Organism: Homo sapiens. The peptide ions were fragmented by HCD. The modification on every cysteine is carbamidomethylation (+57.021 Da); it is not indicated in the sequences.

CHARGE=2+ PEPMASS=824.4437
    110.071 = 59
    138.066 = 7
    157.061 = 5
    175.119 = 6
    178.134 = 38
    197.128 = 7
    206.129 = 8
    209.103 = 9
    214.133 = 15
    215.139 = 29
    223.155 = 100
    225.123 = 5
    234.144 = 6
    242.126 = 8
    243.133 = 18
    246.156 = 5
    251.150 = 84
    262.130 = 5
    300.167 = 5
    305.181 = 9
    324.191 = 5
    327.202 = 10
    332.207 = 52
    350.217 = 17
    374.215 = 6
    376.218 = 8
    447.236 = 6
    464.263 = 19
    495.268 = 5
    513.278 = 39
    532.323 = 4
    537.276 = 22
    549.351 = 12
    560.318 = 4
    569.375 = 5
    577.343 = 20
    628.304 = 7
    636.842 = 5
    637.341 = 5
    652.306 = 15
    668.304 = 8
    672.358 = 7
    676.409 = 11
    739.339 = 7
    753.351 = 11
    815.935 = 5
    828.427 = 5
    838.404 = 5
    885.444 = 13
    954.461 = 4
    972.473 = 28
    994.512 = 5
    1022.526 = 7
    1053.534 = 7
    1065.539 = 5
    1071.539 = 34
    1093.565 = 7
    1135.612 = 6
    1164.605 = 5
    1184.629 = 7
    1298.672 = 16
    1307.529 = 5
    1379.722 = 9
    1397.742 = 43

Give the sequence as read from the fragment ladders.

The precursor, m/z 824.4437 with charge state 2+, has neutral mass 1646.873 Da.

y series read C-terminus first; origin at water plus a proton (19.018):
y2 234.144: +215.126 = a gap that could be K + S
y3 305.181: +71.037 = A
y4 376.218: +71.037 = A
y5 513.278: +137.060 = H
y6 628.304: +115.026 = tentatively D
y8 828.427: +200.123 = a gap that could be L/I + S, or T + V
y9 885.444: +57.017 = G
y10 972.473: +87.029 = S
y11 1071.539: +99.066 = V
y12 1184.629: +113.090 = L/I
y13 1298.672: +114.043 = N
y14 1397.742: +99.070 = V
MH+ exceeds the last y ion by 250.14, corresponding to a gap that could be H + L/I

b series, N-terminal end first, starting from the mass of a proton (1.007):
b2 251.150: +250.143 = a gap that could be H + L/I
b3 350.217: +99.067 = V
b4 464.263: +114.046 = N
b5 577.343: +113.080 = L/I
b6 676.409: +99.066 = V
b? 1135.612: +459.203 = unidentified residues

Together the steps give [250.143]VNLVSG[200.123][115.026]HAA[215.126], with each open stretch written as its mass. Read L as L or I.

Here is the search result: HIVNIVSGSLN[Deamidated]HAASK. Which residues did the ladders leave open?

Gap 250.143 -> HI (250.143)
Gap 200.123 -> SL (200.116)
Gap 115.026 -> N[Deamidated] (115.027)
Gap 215.126 -> SK (215.127)
Peptide mass: 1646.874 Da (calculated).

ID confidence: 99%
What each peak is: H immonium = 110.07 | int HA = 209.10 | a2 = 223.16 | y2 = 234.14 | b2 = 251.15 | y3 = 305.18 | int IVN = 327.20 | b3-H2O = 332.21 | b3 = 350.22 | y4 = 376.22 | b4-NH3 = 447.24 | b4 = 464.26 | y5-H2O = 495.27 | y5 = 513.28 | a5 = 549.35 | b5-NH3 = 560.32 | b5 = 577.34 | y6 = 628.30 | b12^2 = 636.84 | b12^2 isotope = 637.34 | b13^2 = 672.36 | b6 = 676.41 | precursor-NH3^2 = 815.94 | y8 = 828.43 | y9 = 885.44 | y10-H2O = 954.46 | y10 = 972.47 | y11-H2O = 1053.53 | y11 = 1071.54 | b11 = 1135.61 | y12 = 1184.63 | y13 = 1298.67 | y14-H2O = 1379.72 | y14 = 1397.74